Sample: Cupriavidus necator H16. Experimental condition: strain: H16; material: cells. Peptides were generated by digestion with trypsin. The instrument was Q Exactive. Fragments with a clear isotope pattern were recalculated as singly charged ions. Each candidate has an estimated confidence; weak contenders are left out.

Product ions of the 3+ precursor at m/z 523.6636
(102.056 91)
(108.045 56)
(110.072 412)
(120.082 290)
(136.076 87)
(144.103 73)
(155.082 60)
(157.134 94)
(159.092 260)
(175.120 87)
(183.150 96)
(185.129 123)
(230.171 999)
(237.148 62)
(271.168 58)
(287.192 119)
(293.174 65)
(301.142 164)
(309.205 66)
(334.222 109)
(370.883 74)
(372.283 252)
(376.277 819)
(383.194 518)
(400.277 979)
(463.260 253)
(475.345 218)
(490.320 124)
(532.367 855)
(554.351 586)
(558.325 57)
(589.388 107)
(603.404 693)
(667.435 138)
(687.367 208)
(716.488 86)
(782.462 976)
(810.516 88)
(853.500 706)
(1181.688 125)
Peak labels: 376.28: y1+ +K(tmt), 475.35: y2+ +V, 532.37: y3+ +G, 603.40: y4+ +A, 716.49: y5+ +L, 287.19: b1+ +(tmt)-G, 400.28: b2+ +I, 554.35: b4+ +PG, 667.44: b5+ +L, 782.46: b6+ +D, 853.50: b7+ +A, 372.28: a2+, 155.08: PG internal, 157.13: AL-CO internal, 185.13: AL internal, 383.19: PGLD internal, 230.17: cleaved tag
Potential peptides:
#1 (tmt)-GIPGLDALAGVK(tmt) [99%]
Elemental formula: C66[13C]8H127N15[15N]2O19 | Theoretical neutral mass: 1567.9703 Da | Precursor mass error: -0.9 ppm | Intensity explained: 73% | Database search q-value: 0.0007 | Termini: one end was not made by the enzyme